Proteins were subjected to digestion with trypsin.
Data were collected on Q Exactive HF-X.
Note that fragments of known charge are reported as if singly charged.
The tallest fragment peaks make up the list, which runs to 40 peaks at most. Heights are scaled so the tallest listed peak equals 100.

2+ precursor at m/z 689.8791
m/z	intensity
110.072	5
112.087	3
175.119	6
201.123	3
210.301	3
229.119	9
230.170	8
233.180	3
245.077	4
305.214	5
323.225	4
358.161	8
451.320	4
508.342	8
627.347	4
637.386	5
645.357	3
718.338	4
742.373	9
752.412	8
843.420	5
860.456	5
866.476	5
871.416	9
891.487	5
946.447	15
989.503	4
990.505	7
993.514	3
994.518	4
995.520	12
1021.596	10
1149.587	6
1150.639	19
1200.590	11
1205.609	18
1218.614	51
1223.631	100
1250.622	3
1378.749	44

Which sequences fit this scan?
LDELRDEGK(tmtpro)
How sure: 0.99

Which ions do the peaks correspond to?
imm. R-NH3 = 112.087, a2 = 201.123, b2 = 229.119, tag ion = 305.214, b3 = 358.161, y1 = 451.320, y2 = 508.342, b5 = 627.347, y3 = 637.386, b6 = 742.373, y4 = 752.412, a7 = 843.420, b7 = 871.416, y5-NH3 = 891.487, y6 = 1021.596, y7 = 1150.639, p = 1378.749

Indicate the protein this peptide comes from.
Albumin (ALB, P02768), residues 206 to 214.

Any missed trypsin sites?
1 missed: after R5.

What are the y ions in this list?
y1, y2, y3, y4, y6 and y7.